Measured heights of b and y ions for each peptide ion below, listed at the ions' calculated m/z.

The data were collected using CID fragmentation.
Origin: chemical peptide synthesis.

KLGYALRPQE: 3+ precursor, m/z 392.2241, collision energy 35
(148.060 | 25.2) y1
(267.158 | 9.1) b5^2
(321.682 | 8.1) y5^2
(323.700 | 23.2) b6^2
(357.201 | 3.0) y6^2
(373.172 | 15.1) y3
(401.750 | 59.6) b7^2
(450.277 | 4.0) b8^2
(462.271 | 12.1) b4
(467.243 | 2.0) y8^2
(514.306 | 100.0) b9^2
(523.785 | 2.0) y9^2
(529.273 | 12.1) y4
(533.308 | 28.3) b5
(642.357 | 4.0) y5
(646.392 | 2.0) b6

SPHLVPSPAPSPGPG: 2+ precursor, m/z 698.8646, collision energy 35
(230.114 | 5.0) y3
(322.151 | 2.0) b3
(327.166 | 73.0) y4
(408.224 | 2.0) b8^2
(414.198 | 6.0) y5
(435.235 | 10.0) b4
(492.269 | 3.0) b10^2
(511.251 | 54.0) y6
(534.303 | 73.0) b5
(535.785 | 25.0) b11^2
(582.288 | 8.0) y7
(584.311 | 8.0) b12^2
(606.822 | 18.0) y13^2
(612.822 | 19.0) b13^2
(631.356 | 17.0) b6
(655.349 | 7.0) y14^2
(661.349 | 37.0) b14^2
(679.341 | 21.0) y8
(718.388 | 9.0) b7
(766.373 | 17.0) y9
(815.441 | 4.0) b8
(863.426 | 100.0) y10
(886.478 | 79.0) b9
(962.494 | 10.0) y11
(983.531 | 9.0) b10
(1070.563 | 94.0) b11
(1075.578 | 1.0) y12
(1167.616 | 2.0) b12
(1212.637 | 2.0) y13
(1224.637 | 17.0) b13

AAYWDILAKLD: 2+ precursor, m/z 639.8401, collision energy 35
(247.129 | 26.0) y2
(306.145 | 4.0) b3
(375.224 | 36.0) y3
(446.261 | 28.0) y4
(487.271 | 3.0) y8^2
(492.224 | 9.0) b4
(516.779 | 63.0) b9^2
(559.345 | 42.0) y5
(568.803 | 24.0) y9^2
(573.321 | 33.0) b10^2
(604.322 | 5.0) y10^2
(607.251 | 13.0) b5
(672.429 | 11.0) y6
(720.335 | 23.0) b6
(787.456 | 21.0) y7
(833.419 | 31.0) b7
(904.456 | 83.0) b8
(973.535 | 14.0) y8
(1032.551 | 100.0) b9
(1136.599 | 4.0) y9
(1145.635 | 11.0) b10

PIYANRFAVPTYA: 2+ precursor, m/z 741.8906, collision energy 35
(253.118 | 4.0) y2
(451.219 | 48.0) y4
(516.785 | 2.0) b9^2
(550.287 | 6.0) y5
(565.311 | 2.0) b10^2
(615.835 | 3.0) b11^2
(697.367 | 15.0) b12^2
(715.389 | 2.0) b6
(862.457 | 2.0) b7
(933.494 | 10.0) b8
(1032.562 | 100.0) b9
(1038.537 | 1.0) y9
(1230.663 | 2.0) b11
(1272.637 | 2.0) y11

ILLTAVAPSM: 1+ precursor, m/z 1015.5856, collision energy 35
(334.143 | 5.0) y3
(340.259 | 2.0) b3
(405.180 | 9.0) y4
(504.249 | 2.0) y5
(512.344 | 7.0) b5
(575.286 | 1.0) y6
(611.413 | 26.0) b6
(676.333 | 4.0) y7
(682.450 | 100.0) b7
(779.503 | 3.0) b8
(789.417 | 4.0) y8
(866.535 | 10.0) b9

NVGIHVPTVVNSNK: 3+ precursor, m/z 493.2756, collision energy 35
(214.119 | 8.0) b2
(281.153 | 1.0) y5^2
(429.738 | 6.0) y8^2
(459.264 | 1.0) b9^2
(462.231 | 3.0) y4
(561.299 | 3.0) y5
(604.343 | 2.0) y11^2
(620.352 | 2.0) b6
(632.854 | 100.0) y12^2
(682.388 | 1.0) y13^2
(858.468 | 2.0) y8